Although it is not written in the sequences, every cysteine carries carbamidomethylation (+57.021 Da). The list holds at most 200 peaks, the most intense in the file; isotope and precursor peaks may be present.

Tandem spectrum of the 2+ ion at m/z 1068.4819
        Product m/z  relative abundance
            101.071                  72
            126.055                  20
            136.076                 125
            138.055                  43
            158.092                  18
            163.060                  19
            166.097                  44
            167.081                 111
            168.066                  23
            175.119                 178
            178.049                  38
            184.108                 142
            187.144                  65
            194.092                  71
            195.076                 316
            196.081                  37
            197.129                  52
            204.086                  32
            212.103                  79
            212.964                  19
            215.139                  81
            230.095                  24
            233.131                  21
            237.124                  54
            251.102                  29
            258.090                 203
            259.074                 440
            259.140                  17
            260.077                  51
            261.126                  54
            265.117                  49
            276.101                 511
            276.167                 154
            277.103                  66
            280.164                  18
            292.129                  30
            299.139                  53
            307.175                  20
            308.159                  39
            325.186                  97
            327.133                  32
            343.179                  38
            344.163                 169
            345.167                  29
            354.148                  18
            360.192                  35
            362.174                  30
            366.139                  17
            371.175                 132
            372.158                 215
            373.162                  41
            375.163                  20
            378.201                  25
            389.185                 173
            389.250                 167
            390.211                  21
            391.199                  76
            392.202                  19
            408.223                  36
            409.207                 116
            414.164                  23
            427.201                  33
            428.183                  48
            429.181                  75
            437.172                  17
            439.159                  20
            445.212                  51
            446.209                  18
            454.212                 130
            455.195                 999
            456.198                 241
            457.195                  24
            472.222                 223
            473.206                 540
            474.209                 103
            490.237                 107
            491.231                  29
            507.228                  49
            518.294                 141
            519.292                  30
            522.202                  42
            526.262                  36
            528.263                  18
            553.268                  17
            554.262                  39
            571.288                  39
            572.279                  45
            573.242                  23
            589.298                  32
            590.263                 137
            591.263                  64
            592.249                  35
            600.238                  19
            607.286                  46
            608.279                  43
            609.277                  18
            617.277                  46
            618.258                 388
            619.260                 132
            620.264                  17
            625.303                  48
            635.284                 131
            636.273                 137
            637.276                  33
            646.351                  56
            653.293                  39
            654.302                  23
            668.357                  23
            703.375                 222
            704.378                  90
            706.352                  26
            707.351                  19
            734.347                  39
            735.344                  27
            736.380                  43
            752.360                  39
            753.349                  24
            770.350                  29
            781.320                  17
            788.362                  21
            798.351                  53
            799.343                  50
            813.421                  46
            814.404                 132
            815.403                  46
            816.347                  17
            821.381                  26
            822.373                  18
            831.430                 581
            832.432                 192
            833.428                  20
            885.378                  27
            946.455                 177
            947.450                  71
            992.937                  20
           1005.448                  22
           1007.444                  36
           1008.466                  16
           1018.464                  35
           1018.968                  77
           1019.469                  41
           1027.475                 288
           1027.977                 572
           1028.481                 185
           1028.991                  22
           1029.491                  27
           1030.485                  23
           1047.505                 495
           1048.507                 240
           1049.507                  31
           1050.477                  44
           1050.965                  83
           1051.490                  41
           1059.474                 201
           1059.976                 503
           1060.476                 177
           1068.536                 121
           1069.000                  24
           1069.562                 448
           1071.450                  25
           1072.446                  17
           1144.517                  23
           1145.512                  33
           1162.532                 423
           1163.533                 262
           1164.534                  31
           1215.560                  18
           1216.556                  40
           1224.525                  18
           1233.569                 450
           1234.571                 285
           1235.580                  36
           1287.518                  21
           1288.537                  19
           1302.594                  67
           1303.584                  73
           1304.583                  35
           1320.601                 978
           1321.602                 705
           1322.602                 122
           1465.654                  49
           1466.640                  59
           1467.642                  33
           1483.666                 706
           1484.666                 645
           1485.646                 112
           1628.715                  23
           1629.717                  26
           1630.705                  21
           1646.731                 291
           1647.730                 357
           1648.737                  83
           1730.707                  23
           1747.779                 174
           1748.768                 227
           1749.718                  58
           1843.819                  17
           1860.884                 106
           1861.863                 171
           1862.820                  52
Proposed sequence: QM(ox)LTYYSADTDQGQELTR - secure
Modifications: oxidation on M2
Chemical formula: C89H138N24O35S
Intensity explained: 67%
Backbone bonds with an ion: 16 of 17
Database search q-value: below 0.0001
Precursor neutral mass: 2134.949 Da
Order not shown by the fragments: Q1-M2
Labelled peaks:
mz,ion
175.119,y(1)
276.167,y(2)
389.250,y(3)
518.294,y(4)
646.351,y(5)
703.375,y(6)
831.430,y(7)
946.455,y(8)
1047.505,y(9)
1162.532,y(10)
1233.569,y(11)
1320.601,y(12)
1483.666,y(13)
1646.731,y(14)
1747.779,y(15)
276.101,b(2)
389.185,b(3)
490.237,b(4)
653.293,b(5)
158.092,y(1)-NH3
259.140,y(2)-NH3
813.421,y(7)-H2O
814.404,y(7)-NH3
1144.517,y(10)-H2O
1145.512,y(10)-NH3
1215.560,y(11)-H2O
1216.556,y(11)-NH3
608.279,y(11)-H2O++
1302.594,y(12)-H2O
1303.584,y(12)-NH3
1465.654,y(13)-H2O
1466.640,y(13)-NH3
1628.715,y(14)-H2O
1629.717,y(14)-NH3
1843.819,y(16)-NH3
212.103,b(2)-CH4SO
258.090,b(2)-H2O
259.074,b(2)-NH3
325.186,b(3)-CH4SO
371.175,b(3)-H2O
372.158,b(3)-NH3
472.222,b(4)-H2O
473.206,b(4)-NH3
589.298,b(5)-CH4SO
635.284,b(5)-H2O
636.273,b(5)-NH3
752.360,b(6)-CH4SO
798.351,b(6)-H2O
885.378,b(7)-H2O
1071.450,b(9)-H2O
1287.518,b(11)-H2O
101.071,a(1)
625.303,a(5)
1059.474,precursor-H2O++
1059.976,precursor-NH3++
187.144,internal LT-CO
197.129,internal LT-H2O
215.139,internal LT
233.131,internal M(ox)L-CO
237.124,internal TY-CO
251.102,internal YS
261.126,internal M(ox)L
265.117,internal TY
299.139,internal YY-CO
327.133,internal YY
344.163,internal M(ox)LT-H2O
360.192,internal LTY-H2O
362.174,internal M(ox)LT
378.201,internal LTY
414.164,internal YYS
428.183,internal TYY
136.076,immonium Y
260.077,b(2)-NH3 isotope
277.103,b(2) isotope
345.167,internal M(ox)LT-H2O isotope
373.162,b(3)-NH3 isotope
474.209,b(4)-NH3 isotope
637.276,b(5)-NH3 isotope
654.302,b(5) isotope
704.378,y(6) isotope
815.403,y(7)-NH3 isotope
832.432,y(7) isotope
833.428,y(7) 2nd isotope
947.450,y(8) isotope
1048.507,y(9) isotope
1049.507,y(9) 2nd isotope
1060.476,precursor-NH3++ isotope
1072.446,b(9)-H2O isotope
1163.533,y(10) isotope
1164.534,y(10) 2nd isotope
1234.571,y(11) isotope
1235.580,y(11) 2nd isotope
1304.583,y(12)-NH3 isotope
1321.602,y(12) isotope
1322.602,y(12) 2nd isotope
1467.642,y(13)-NH3 isotope
1484.666,y(13) isotope
1647.730,y(14) isotope
1648.737,y(14) 2nd isotope
1748.768,y(15) isotope

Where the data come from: The biological source of the sample is Mus musculus. Recorded for this sample: genotype: wild type; material: bladder; extract: integral membrane fraction (carbonate-extracted); time: adult. The digest was prepared with trypsin.